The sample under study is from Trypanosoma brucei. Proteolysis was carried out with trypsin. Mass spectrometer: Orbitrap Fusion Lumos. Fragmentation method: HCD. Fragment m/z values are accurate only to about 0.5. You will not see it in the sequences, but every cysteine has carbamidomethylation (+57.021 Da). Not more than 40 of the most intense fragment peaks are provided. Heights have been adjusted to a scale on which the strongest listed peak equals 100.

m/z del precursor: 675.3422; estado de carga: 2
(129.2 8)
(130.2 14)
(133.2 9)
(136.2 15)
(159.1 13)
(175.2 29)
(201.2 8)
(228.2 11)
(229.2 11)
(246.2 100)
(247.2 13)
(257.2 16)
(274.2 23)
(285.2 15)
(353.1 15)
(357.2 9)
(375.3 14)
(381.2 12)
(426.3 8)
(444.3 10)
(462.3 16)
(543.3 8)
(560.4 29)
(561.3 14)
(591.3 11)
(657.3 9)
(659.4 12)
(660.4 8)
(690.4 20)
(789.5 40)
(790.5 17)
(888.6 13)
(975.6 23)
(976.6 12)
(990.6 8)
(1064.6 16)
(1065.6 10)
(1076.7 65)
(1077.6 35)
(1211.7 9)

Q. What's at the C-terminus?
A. R, that is, arginine.

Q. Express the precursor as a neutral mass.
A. In daltons, 1348.670, from (m/z − 1.00728) × 2.

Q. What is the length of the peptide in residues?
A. It contains 12 residues.

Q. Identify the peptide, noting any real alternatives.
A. CITSVVVEATDR
Confidence in the match: 99%

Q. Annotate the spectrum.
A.
m/z 246.2: a2
m/z 1076.7: y10
m/z 789.5: y7
m/z 1077.6: y10 isotope
m/z 175.2: y1
m/z 975.6: y9
m/z 274.2: b2
m/z 690.4: y6
m/z 790.5: y7 isotope
m/z 462.3: b4 or y4
m/z 257.2: b2-17
m/z 561.3: b5
m/z 375.3: b3
m/z 888.6: y8 or b8
m/z 976.6: y9 isotope
m/z 591.3: y5
m/z 444.3: b4-18 or y4-18
m/z 357.2: b3-18
m/z 133.2: a1
m/z 660.4: b6
m/z 543.3: b5-18

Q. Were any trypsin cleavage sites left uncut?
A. Zero.

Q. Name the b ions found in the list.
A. b2, b3, b5 and b6.

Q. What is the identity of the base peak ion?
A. The ion observed at m/z 246.2 is a2. It represents the first 2 residues (CI), charge 1+, minus CO.